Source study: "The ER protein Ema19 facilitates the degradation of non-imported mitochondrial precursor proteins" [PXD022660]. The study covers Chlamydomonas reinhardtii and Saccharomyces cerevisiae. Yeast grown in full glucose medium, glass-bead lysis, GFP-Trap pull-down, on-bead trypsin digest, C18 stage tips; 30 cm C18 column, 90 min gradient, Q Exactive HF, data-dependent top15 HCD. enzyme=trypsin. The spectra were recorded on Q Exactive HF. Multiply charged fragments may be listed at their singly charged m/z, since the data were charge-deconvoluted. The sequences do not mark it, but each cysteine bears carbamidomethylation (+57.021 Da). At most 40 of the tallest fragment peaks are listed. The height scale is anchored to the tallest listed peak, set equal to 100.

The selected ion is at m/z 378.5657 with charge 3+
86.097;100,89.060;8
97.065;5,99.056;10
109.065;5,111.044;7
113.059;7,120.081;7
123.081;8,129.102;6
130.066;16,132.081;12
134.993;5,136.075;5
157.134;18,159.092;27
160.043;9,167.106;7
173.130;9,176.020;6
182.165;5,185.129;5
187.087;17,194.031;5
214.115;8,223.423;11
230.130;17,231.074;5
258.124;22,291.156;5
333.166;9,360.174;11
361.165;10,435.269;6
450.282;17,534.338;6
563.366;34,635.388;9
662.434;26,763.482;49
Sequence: IAWTVLFRK (prob. 99%)
Modified residues: none
Precursor error: -0.4 ppm
Explained intensity: 59%
Bond coverage: 5 of 8
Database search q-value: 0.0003
Residues whose order the peaks leave open: I1-A2, F7-K9
Marked peaks: imm(L/I) = 86.10 | y6 = 763.48 | y4 = 563.37 | imm(W) = 159.09 | y5 = 662.43 | int AW = 258.12 | a2 = 157.13 | int AW-CO = 230.13 | y3 = 450.28 | imm(F) = 120.08 | y1-H2O = 129.10 | b2 = 185.13